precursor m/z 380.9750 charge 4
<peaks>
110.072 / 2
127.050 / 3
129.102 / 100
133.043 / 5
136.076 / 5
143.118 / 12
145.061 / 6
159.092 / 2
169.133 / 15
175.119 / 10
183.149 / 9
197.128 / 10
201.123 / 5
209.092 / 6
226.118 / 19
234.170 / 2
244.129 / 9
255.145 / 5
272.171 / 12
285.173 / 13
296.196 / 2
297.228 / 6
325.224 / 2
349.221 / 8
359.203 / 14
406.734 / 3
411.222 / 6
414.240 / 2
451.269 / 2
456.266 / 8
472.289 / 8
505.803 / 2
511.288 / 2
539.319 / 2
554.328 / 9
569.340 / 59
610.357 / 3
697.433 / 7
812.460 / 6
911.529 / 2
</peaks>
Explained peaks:
175.119 → y1 +R
272.171 → y2 +P
359.203 → y3 +S
472.289 → y4 +I
569.340 → y5 +P
285.173 → y5 2+
697.433 → y6 +K
349.221 → y6 2+
812.460 → y7 +D
406.734 → y7 2+
911.529 → y8 +V
456.266 → y8 2+
505.803 → y9 2+ +V
554.328 → y10 2+ +P
511.288 → b5
610.357 → b6 +V
255.145 → y2-NH3
145.061 → a2
169.133 → internal PV-CO
197.128 → internal PV
201.123 → internal IS
244.129 → internal DK
296.196 → internal PVV
325.224 → internal KPV
411.222 → internal PVVD
539.319 → internal PVVDK
Leading candidate: DGLKPVVDKPISPR (confidence 99%)
PTMs: none
Monoisotopic mass: 1519.8722 Da
Explained intensity: 57%
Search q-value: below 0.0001
From protein: Two-component receiver domain protein (CCNA_02659, A0A0H3C9M1)
Protein positions: 95-108

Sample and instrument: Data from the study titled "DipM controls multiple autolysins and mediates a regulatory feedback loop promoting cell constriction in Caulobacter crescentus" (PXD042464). The sample under study is from Caulobacter vibrioides. Recorded for this sample: strain: NA1000 derivative; material: cells; extract: anti-FLAG co-immunoprecipitation after formaldehyde crosslinking. For digestion, trypsin was used. Which instrument and fragmentation? Q Exactive Plus and HCD.